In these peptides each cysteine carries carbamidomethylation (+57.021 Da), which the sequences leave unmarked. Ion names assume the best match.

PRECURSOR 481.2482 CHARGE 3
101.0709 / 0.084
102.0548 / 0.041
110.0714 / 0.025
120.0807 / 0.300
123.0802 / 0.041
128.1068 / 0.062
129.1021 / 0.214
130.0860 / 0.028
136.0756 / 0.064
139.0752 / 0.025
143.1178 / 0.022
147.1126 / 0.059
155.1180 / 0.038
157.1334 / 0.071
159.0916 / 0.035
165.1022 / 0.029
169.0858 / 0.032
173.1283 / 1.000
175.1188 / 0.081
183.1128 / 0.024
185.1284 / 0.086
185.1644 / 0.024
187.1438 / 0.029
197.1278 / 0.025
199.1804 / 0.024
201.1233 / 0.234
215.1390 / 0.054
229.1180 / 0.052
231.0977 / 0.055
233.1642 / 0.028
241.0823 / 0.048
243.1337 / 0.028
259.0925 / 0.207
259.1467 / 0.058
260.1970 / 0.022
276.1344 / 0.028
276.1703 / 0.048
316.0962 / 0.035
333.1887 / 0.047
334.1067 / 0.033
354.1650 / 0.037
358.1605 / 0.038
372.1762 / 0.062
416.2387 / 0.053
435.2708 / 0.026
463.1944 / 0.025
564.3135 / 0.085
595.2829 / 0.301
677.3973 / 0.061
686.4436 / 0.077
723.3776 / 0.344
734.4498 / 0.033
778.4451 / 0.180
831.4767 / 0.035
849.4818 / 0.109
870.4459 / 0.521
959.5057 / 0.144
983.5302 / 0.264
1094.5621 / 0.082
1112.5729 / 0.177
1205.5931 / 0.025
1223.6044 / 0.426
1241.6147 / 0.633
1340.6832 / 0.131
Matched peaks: y_1 +R = 175.1188, y_3 +SA = 333.1887, y_5 +DF = 595.2829, y_6 +K = 723.3776, y_7 +F = 870.4459, y_8 +I = 983.5302, y_9 +E = 1112.5729, y_10 +E = 1241.6147, y_11 +V = 1340.6832, b_2 +TV = 201.1233, y_9-H2O = 1094.5621, y_10-H2O = 1223.6044, b_2-H2O = 183.1128, a_2 = 173.1283, int. EI-CO = 215.1390, int. VE = 229.1180, int. EE-CO = 231.0977, int. EE-H2O = 241.0823, int. EI = 243.1337, int. EE = 259.0925, int. FK = 276.1703, int. EEI-H2O = 354.1650, int. VEE = 358.1605, int. EEI = 372.1762, E immonium = 102.0548, F immonium = 120.0807
Assignment: TVEEIFKDFSAR
Posterior probability: 99%
Formula: C65H100N16O21 | Calculated monoisotopic mass: 1440.7249 Da | Mass error: -1.5 ppm | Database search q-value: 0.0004 | Observed mass: 1440.723 Da

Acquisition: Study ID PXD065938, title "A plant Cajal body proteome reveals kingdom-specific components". Species sampled: Nicotiana benthamiana. Recorded for this sample: material: leaf nuclear fractions and isolated Cajal bodies; extract: fluorescence-activated sorted nuclei and particles, crosslink reversed; method: label-free, Orbitrap Exploris 480, top20 HCD; pooled peak list. The peptides result from digestion with trypsin. Peaks come from MaxQuant's processed lists, in which most multiply charged fragments are given as 1+.